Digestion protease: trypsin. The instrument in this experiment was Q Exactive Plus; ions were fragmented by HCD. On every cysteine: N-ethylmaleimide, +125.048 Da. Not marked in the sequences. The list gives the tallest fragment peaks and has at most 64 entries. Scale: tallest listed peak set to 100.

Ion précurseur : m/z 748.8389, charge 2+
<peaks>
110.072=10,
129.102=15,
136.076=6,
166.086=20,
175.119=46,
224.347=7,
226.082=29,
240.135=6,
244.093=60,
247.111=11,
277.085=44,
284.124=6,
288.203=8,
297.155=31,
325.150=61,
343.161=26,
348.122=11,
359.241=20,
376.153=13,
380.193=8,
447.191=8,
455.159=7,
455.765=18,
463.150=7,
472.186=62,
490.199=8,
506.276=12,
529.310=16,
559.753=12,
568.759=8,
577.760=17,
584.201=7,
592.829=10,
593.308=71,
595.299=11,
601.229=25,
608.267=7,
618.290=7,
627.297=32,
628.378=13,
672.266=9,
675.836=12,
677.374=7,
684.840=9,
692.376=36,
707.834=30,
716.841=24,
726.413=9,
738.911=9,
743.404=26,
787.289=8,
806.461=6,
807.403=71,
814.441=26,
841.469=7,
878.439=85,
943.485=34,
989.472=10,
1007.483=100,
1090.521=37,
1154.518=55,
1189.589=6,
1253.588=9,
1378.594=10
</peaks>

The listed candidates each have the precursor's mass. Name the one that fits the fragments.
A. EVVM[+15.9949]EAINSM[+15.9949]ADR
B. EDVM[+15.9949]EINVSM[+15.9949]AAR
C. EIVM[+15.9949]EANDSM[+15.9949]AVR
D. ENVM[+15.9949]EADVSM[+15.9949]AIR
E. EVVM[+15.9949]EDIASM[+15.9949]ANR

Option D. Matches among the b and y ions: 2 for A, 1 for B, 2 for C, 16 for D and 1 for E.

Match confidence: 99%
Fragment assignments:
mz,ion
175.119,y1
288.203,y2
359.241,y3
506.276,y4
593.308,y5
692.376,y6
807.403,y7
878.439,y8
1007.483,y9
1154.518,y10
577.760,y10^2+
1253.588,y11
627.297,y11^2+
244.093,b2
343.161,b3
490.199,b4
529.310,y5-CH4SO
628.378,y6-CH4SO
743.404,y7-CH4SO
814.441,y8-CH4SO
943.485,y9-CH4SO
989.472,y9-H2O
1090.521,y10-CH4SO
568.759,y10-H2O^2+
1189.589,y11-CH4SO
595.299,y11-CH4SO^2+
618.290,y11-H2O^2+
226.082,b2-H2O
325.150,b3-H2O
472.186,b4-H2O
601.229,b5-H2O
672.266,b6-H2O
787.289,b7-H2O
716.841,prec-CH4SO^2+
247.111,int. VM[+15.9949]
277.085,int. M[+15.9949]E
348.122,int. M[+15.9949]EA
376.153,int. VM[+15.9949]E
447.191,int. VM[+15.9949]EA
463.150,int. M[+15.9949]EAD